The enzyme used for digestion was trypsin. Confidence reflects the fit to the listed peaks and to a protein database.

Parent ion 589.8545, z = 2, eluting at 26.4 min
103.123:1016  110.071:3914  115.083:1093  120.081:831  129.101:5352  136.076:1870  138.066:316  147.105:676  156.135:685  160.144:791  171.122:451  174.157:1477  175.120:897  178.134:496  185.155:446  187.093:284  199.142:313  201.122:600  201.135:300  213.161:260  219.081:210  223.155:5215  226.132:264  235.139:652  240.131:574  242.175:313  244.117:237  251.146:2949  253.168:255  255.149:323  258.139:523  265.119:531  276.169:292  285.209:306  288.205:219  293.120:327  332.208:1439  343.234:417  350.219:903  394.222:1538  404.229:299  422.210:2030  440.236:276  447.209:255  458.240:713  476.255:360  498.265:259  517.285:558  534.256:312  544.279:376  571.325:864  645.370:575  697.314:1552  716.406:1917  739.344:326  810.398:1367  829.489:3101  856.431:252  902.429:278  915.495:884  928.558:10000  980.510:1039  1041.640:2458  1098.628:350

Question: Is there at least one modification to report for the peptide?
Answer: No modification to report.

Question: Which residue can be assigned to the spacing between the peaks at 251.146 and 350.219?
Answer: Gap 99.073: valine (V), residue mass 99.068.

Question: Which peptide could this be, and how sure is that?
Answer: HIVISLVNGAR - 99%

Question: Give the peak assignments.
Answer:
ion	m/z
y9	928.558
a2	223.155
imm H	110.071
y8	829.489
b2	251.146
y10	1041.640
y7	716.406
b3	350.219
y1	175.120
int(IS)	201.122
int(IV)	213.161